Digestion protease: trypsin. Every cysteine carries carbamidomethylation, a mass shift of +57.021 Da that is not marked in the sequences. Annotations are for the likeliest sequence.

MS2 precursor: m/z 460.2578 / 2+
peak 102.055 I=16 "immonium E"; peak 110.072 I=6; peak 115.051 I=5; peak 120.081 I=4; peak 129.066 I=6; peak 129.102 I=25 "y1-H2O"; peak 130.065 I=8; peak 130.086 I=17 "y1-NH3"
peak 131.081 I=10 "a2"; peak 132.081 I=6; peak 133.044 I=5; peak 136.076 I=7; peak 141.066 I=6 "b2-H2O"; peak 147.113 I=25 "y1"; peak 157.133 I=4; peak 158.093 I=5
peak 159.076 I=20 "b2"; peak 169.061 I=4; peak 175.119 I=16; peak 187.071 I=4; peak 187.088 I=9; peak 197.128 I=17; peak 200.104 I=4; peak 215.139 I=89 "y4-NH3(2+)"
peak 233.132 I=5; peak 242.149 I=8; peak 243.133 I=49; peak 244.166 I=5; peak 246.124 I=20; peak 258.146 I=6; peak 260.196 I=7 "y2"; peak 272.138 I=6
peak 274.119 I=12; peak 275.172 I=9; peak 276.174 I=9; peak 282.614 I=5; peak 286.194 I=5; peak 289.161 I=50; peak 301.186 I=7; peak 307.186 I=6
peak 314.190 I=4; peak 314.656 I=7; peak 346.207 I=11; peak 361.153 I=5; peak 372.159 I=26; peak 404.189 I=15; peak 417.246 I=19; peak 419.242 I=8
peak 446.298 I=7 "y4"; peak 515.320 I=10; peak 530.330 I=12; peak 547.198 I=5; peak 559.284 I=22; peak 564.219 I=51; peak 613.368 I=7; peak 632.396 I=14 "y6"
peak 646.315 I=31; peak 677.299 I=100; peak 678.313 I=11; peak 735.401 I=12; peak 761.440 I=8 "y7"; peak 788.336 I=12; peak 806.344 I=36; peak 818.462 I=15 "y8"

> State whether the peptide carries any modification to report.
Negative.

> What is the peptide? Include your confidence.
TGESVSVIK
Certainty: 99%

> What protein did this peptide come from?
Sarcoplasmic/endoplasmic reticulum calcium ATPase 1 (Atp2a1, Q8R429), residues 181 to 189 (not unique: other genes encoding it, 1).